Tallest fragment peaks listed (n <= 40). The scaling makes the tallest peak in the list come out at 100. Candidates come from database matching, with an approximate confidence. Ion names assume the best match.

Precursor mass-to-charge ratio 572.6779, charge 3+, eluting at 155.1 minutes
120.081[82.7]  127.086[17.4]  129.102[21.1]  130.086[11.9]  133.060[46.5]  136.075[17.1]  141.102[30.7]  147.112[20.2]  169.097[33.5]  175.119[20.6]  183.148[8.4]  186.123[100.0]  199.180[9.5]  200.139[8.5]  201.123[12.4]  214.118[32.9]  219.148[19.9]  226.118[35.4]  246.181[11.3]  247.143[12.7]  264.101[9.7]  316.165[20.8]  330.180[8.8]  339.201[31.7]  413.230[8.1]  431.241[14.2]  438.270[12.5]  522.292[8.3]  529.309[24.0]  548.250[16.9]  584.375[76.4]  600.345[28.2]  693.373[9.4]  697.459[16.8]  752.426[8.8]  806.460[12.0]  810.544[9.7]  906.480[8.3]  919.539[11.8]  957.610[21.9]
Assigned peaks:
mz,ion
147.11,y_1 +K
246.18,y_2 +V
584.38,y_5 +PQI
697.46,y_6 +I
810.54,y_7 +I
957.61,y_8 +F
214.12,b_2 +NV
906.48,b_7
129.10,y_1-H2O
130.09,y_1-NH3
186.12,a_2
219.15,int VF-CO
226.12,int PQ
247.14,int VF
339.20,int IPQ
438.27,int PQIV
120.08,F immonium
Likeliest peptide: NVNVFK[Carbamidomethyl]FIIPQIVK 60%; alternatively [Carbamidomethyl]-NVNVFKFIIPQIVK 10%; alternatively something else 30%

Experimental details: The sample originates from Mus musculus. Sample conditions: genotype: wild type. Proteolysis: trypsin. Note that the data were acquired on Q Exactive Plus with HCD fragmentation.